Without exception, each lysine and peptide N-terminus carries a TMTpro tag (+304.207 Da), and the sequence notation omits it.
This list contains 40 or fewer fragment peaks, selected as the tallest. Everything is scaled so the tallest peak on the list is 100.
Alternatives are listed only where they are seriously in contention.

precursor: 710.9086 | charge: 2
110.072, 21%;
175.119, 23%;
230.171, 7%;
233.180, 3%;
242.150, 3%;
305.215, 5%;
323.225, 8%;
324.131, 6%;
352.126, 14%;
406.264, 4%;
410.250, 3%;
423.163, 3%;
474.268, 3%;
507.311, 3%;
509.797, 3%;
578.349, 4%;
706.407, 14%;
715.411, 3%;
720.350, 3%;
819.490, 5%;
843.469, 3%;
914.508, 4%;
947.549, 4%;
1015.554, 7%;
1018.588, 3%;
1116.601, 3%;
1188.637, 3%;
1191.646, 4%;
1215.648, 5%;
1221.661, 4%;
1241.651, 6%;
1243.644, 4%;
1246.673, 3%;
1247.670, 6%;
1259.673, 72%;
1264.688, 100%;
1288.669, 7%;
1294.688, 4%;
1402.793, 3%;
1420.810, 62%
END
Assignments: p 1420.810, y1 175.119, b4 706.407, y9 1015.554, intact tag 305.215, b5 819.490, y8 914.508, b3 578.349, b1 406.264, b6 947.549, y6 715.411, b7 1018.588, y7 843.469, y4 474.268, b2 507.311
Call: TTAQLQAVER (prob. 99%)
Modifications: only the fixed ones
Calculated monoisotopic mass: 1419.8006 Da
Matched intensity: 33%
Bonds covered: 8 of 9
Measured neutral mass: 1419.803 Da

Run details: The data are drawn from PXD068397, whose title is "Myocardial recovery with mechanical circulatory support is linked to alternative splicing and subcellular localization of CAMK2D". Sampled organism(s): Homo sapiens. Digestion enzyme: trypsin. Instrument used: Q Exactive HF-X. The software merged each recognised isotope cluster into one peak at charge 1.